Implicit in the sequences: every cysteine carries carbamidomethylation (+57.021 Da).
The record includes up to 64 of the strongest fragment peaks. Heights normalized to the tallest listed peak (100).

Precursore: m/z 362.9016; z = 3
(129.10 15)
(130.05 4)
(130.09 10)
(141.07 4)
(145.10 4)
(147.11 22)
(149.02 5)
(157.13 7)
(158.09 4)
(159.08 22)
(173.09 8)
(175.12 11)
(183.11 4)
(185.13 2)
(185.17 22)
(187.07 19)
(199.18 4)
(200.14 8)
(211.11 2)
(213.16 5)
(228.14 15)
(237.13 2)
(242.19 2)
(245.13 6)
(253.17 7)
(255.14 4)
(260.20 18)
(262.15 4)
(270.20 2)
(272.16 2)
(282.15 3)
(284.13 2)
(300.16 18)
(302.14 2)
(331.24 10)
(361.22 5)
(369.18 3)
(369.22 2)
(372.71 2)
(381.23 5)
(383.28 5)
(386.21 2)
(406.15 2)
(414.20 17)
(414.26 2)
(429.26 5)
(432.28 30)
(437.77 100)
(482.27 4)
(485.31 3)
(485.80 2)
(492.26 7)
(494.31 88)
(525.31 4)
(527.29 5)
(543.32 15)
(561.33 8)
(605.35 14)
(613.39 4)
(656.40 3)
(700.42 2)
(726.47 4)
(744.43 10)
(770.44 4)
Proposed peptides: {"VLIRIMVSR": "99%"}
Molecular formula: C48H91N15O11S; Precursor error: +7.9 ppm; Precursor neutral mass: 1085.683 Da
Identified fragments: 158.09 [y1-NH3]; 175.12 [y1]; 185.17 [a2]; 213.16 [b2]; 245.13 [y2-NH3]; 262.15 [y2]; 270.20 [internal-IR]; 361.22 [y3]; 372.71 [y6-NH3^2]; 381.23 [y6^2]; 383.28 [internal-LIR]; 429.26 [y7-NH3^2]; 437.77 [y7^2]; 485.31 [y8-H2O^2]; 485.80 [y8-NH3^2]; 492.26 [y4]; 494.31 [y8^2]; 605.35 [y5]; 726.47 [b6]; 744.43 [y6-NH3]

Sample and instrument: Sample source (organism): Homo sapiens. The digestion used trypsin. Tandem mass spectra were obtained by HCD.